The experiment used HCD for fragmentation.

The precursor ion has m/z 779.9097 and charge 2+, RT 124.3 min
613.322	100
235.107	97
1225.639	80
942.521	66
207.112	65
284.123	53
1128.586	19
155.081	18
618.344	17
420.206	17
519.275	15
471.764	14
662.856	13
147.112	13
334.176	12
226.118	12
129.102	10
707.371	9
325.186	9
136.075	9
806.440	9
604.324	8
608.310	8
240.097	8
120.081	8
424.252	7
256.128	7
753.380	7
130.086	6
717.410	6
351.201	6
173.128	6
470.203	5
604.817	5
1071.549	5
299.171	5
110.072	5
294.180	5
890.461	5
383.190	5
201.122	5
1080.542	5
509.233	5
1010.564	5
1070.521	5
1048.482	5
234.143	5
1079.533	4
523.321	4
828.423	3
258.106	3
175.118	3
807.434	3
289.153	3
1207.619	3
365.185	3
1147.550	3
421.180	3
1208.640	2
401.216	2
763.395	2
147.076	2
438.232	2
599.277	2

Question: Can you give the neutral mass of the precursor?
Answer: 1557.805 Da. Working: subtract the proton mass 1.00728 from the m/z, then multiply by 2.

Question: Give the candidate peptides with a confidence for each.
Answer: SFVPGEPQVVVGTDK
Confidence in the match: 0.99

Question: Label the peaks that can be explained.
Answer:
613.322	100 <y12(2+)>
235.107	97 <b2>
1225.639	80 <y12>
942.521	66 <y9>
207.112	65 <a2>
284.123	53 <int PGE>
1128.586	19 <y11>
155.081	18 <int PG>
618.344	17 <y6>
420.206	17 <y4>
519.275	15 <y5>
471.764	14 <y9(2+)>
662.856	13 <y13(2+)>
147.112	13 <y1>
334.176	12 <b3>
226.118	12 <int PQ>
129.102	10 <y1-18>
707.371	9 <n/a>
325.186	9 <int PQV>
136.075	9 <n/a>
806.440	9 <n/a>
604.324	8 <n/a>
608.310	8 <n/a>
240.097	8 <n/a>
120.081	8 <imm(F)>
424.252	7 <int PQVV>
256.128	7 <n/a>
753.380	7 <n/a>
130.086	6 <y1-17>
717.410	6 <y7>
351.201	6 <n/a>
173.128	6 <n/a>
470.203	5 <n/a>
604.817	5 <n/a>
1071.549	5 <n/a>
299.171	5 <n/a>
110.072	5 <n/a>
294.180	5 <n/a>
890.461	5 <n/a>
383.190	5 <int VPGE>
201.122	5 <n/a>
1080.542	5 <n/a>
509.233	5 <int PGEPQ>
1010.564	5 <n/a>
1070.521	5 <n/a>
1048.482	5 <n/a>
234.143	5 <n/a>
1079.533	4 <n/a>
523.321	4 <int PQVVV>
828.423	3 <n/a>
258.106	3 <n/a>
175.118	3 <n/a>
807.434	3 <n/a>
289.153	3 <n/a>
1207.619	3 <y12-18>
365.185	3 <n/a>
1147.550	3 <n/a>
421.180	3 <n/a>
1208.640	2 <n/a>
401.216	2 <int FVPG>
763.395	2 <n/a>
147.076	2 <n/a>
438.232	2 <n/a>
599.277	2 <b6-18>

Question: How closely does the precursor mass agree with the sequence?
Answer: Taking 779.9092 as the calculated m/z, the error equals +0.6 ppm.